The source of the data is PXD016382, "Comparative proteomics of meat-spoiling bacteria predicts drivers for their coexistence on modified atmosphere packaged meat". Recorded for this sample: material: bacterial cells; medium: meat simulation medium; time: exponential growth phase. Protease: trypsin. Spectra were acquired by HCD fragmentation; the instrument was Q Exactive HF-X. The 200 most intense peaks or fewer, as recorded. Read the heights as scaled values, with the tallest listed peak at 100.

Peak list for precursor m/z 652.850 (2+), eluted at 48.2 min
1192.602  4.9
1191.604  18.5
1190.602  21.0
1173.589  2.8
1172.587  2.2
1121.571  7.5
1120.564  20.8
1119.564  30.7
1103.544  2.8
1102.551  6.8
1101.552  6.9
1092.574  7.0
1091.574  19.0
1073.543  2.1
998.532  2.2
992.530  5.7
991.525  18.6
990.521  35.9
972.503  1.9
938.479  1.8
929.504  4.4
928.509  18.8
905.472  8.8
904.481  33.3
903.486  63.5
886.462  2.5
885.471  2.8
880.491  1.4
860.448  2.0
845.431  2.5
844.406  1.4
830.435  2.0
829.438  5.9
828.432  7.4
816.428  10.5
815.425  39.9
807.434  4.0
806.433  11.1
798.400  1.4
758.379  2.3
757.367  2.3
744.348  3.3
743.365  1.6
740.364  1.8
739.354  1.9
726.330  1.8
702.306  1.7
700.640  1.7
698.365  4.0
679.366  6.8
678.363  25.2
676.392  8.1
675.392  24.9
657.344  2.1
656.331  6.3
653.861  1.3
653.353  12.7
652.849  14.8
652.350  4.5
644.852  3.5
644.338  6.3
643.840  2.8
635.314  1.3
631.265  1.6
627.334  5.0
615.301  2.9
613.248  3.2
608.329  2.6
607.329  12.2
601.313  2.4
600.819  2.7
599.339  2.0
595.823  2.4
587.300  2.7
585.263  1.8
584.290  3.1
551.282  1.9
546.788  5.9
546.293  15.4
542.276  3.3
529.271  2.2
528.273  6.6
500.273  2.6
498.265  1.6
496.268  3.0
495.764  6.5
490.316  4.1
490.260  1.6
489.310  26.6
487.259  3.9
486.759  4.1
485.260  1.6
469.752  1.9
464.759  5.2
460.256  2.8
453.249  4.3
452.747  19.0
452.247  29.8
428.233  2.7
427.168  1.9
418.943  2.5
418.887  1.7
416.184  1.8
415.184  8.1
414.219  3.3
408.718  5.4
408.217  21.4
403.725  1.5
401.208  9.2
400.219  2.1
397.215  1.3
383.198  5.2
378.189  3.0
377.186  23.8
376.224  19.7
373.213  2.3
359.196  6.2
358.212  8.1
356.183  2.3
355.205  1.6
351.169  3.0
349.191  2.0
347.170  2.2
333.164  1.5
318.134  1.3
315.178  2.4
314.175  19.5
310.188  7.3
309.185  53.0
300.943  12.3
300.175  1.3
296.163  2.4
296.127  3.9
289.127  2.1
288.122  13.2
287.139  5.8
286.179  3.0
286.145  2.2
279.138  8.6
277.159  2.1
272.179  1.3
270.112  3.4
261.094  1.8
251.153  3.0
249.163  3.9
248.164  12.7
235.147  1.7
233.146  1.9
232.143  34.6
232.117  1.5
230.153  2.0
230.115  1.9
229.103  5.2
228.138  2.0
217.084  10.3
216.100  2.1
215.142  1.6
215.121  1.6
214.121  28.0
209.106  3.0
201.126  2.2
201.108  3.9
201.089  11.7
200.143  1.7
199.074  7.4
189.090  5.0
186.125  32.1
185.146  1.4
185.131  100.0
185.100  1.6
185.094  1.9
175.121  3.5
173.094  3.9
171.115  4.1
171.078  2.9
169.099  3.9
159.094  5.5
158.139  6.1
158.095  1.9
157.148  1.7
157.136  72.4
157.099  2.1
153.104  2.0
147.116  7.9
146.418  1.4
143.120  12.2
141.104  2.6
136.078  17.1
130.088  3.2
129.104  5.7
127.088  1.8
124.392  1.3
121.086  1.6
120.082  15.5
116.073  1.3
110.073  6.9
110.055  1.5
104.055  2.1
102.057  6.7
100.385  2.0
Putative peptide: NVYIHAFLDGR (confidence 99%)
PTMs: none
Monoisotopic mass: 1303.6673 Da
Share of listed intensity explained: 28%
Bonds covered: 10 of 10
Source protein: 2,3-bisphosphoglycerate-independent phosphoglycerate mutase (gpmI, A0AAW9K1F3)
Protein positions: 143-153
Protein's organism: Carnobacterium maltaromaticum
Observed mass: 1303.685 Da
Peak annotations: 110.073 [immonium H]; 120.082 [immonium F]; 121.086 [immonium F 13C]; 136.078 [immonium Y]; 158.095 [y1-NH3+]; 175.121 [y1+]; 186.125 [a2+]; 214.121 [b2+]; 232.143 [y2+]; 233.146 [y2+ 13C]; 286.145 [internal-LDG]; 347.170 [y3+]; 349.191 [a3+]; 377.186 [b3+]; 378.189 [b3+ 13C]; 408.217 [y7++]; 408.718 [y7++ 13C]; 414.219 [b7-H2O++]; 460.256 [y4+]; 464.759 [y8++]; 528.273 [b9-H2O++]; 546.293 [y9++]; 595.823 [y10++]; 599.339 [a5+]; 607.329 [y5+]; 608.329 [y5+ 13C]; 627.334 [b5+]; 643.840 [precursor-H2O++]; 644.338 [precursor-NH3++]; 652.849 [precursor++]; 653.353 [precursor++ 13C]; 678.363 [y6+]; 679.366 [y6+ 13C]; 698.365 [b6+]; 798.400 [y7-NH3+]; 815.425 [y7+]; 816.428 [y7+ 13C]; 845.431 [b7+]; 928.509 [y8+]; 1073.543 [b9+]; 1091.574 [y9+]; 1092.574 [y9+ 13C]
Probable co-eluting peptide: IAESPMWLQTK (2+), giving 147.116 [y1+]; 185.131 [b2+]; 248.164 [y2+]; 314.175 [b3+]; 376.224 [y3+]; 401.208 [b4+]; 489.310 [y4+]; 675.392 [y5+]; 806.433 [y6+]; 903.486 [y7+]; 990.521 [y8+]; 1119.564 [y9+]; 1190.602 [y10+]